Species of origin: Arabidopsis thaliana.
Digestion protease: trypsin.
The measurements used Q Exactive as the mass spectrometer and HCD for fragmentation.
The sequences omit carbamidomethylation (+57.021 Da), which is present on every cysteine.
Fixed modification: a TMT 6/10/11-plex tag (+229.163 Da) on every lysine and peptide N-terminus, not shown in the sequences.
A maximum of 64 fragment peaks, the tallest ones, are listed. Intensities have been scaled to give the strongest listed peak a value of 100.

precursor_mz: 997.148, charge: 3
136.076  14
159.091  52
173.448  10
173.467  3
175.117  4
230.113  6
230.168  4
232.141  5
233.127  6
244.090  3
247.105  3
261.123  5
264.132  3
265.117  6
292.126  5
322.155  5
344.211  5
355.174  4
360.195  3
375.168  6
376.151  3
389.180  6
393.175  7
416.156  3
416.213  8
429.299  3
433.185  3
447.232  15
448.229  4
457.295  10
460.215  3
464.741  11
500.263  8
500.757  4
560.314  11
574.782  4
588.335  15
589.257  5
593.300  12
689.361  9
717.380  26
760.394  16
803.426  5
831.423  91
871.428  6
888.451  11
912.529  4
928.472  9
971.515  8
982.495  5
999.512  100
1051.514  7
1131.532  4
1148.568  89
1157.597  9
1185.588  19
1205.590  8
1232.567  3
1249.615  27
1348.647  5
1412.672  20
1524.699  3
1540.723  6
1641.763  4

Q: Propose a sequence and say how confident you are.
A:
1) NIMENPAWYTQYTPYQAEISQGR 99%

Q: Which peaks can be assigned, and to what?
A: 136.076 (Y immonium) | 159.091 (W immonium) | 175.117 (y1) | 230.113 (TQ internal) | 230.168 (cleaved tag) | 232.141 (y2) | 233.127 (PY-CO internal) | 244.090 (EN internal) | 247.105 (YT-H2O internal) | 261.123 (PY internal) | 264.132 (QY-CO internal) | 265.117 (YT internal) | 292.126 (QY internal) | 344.211 (b1) | 355.174 (PAW internal) | 360.195 (y3) | 375.168 (YTQ-H2O internal) | 389.180 (PYQ internal) | 393.175 (YTQ internal) | 429.299 (a2) | 447.232 (y4) | 457.295 (b2) | 460.215 (PYQA internal) | 560.314 (y5) | 574.782 (y10 2+) | 588.335 (b3) | 589.257 (PYQAE internal) | 689.361 (y6) | 717.380 (b4) | 760.394 (y7) | 803.426 (a5) | 831.423 (b5) | 871.428 (y8-NH3) | 888.451 (y8) | 928.472 (b6) | 971.515 (a7) | 982.495 (b7-NH3) | 999.512 (b7) | 1051.514 (y9) | 1131.532 (y10-NH3) | 1148.568 (y10) | 1157.597 (a8) | 1185.588 (b8) | 1232.567 (y11-NH3) | 1249.615 (y11) | 1348.647 (b9) | 1412.672 (y12) | 1540.723 (y13) | 1641.763 (y14)

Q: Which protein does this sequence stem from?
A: Glycine dehydrogenase (decarboxylating) 1, mitochondrial (GLDP1, Q94B78), residues 168 to 190; number of other genes with the same peptide: 6.

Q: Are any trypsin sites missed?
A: None were missed.